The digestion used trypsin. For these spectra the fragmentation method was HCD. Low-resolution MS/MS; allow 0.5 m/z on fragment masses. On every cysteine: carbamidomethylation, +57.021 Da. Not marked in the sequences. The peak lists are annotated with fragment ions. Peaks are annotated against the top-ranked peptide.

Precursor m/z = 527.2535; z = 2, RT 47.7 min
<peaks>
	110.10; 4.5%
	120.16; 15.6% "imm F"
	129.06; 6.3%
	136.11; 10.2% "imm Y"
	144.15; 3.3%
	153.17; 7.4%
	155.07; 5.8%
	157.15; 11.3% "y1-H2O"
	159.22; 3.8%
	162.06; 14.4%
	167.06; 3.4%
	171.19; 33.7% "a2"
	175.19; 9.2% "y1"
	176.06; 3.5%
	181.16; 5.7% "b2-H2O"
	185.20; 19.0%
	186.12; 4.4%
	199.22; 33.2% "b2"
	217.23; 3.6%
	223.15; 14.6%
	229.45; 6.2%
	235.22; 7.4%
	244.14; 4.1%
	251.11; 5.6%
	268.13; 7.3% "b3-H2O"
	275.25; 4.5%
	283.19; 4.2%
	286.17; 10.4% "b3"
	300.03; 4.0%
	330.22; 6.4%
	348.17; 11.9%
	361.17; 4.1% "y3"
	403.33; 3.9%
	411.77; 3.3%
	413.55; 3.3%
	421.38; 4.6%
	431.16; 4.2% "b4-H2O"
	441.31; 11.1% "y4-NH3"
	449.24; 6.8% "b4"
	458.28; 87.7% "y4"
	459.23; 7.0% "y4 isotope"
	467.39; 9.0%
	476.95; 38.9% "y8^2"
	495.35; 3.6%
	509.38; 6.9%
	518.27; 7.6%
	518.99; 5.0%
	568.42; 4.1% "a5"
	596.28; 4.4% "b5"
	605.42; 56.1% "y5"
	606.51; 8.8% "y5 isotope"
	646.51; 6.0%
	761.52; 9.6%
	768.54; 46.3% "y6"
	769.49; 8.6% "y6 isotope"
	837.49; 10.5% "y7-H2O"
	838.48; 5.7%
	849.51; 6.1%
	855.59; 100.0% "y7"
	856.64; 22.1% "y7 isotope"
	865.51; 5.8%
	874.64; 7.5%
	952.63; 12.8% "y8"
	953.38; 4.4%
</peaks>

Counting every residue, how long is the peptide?
9 residues.

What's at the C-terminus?
Arginine (R)

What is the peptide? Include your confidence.
  TPSYFPGER, 99%